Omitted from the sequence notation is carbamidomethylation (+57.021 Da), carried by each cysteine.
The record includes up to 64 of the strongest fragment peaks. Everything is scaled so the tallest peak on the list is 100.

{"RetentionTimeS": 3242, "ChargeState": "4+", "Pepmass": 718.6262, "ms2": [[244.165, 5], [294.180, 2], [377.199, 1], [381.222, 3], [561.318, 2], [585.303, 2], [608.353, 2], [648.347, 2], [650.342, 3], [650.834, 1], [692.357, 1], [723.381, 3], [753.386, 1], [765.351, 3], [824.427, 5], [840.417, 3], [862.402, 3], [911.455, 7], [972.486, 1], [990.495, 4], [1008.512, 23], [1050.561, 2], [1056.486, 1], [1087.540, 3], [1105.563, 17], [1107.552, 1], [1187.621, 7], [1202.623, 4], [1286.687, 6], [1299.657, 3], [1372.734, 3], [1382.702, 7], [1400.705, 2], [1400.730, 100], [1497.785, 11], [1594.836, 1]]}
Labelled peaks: 244.165 is y2 | 381.222 is y3 | 608.353 is y5 | 723.381 is y6 | 824.427 is y7 | 911.455 is y8 | 1008.512 is y9 | 1105.563 is y10 | 1202.623 is y11 | 1299.657 is y12 | 650.342 is y12(2+) | 1400.730 is y27(2+) | 990.495 is y9-H2O | 1087.540 is y10-H2O | 294.180 is int. PPV | 561.318 is int. PLHVN | 585.303 is int. PPVSFG
Suggested sequence: ATPPVSFGPASPLHVNPPPPSTDNIHPK - good, 90%
Precursor error: +1.4 ppm
Backbone bonds with an ion: 11 of 27
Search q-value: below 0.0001
Source protein: DUF292-domain-containing protein (SMACR_01828, A0A8S9A2Z4)
Precursor neutral mass: 2870.476 Da

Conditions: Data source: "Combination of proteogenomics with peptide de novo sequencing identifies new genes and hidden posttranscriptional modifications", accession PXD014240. The sample was obtained from Sordaria macrospora. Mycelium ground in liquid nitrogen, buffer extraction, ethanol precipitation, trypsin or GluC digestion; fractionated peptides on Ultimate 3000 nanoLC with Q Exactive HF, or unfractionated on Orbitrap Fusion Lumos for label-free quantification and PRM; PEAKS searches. Sample details: strain: R19027 (wild type); genotype: wild type; genome: PRJNA391581; material: mycelium; time: 7 days; medium: BMM liquid medium; method: trypsin digestion, pH 8. Proteolysis was carried out with trypsin.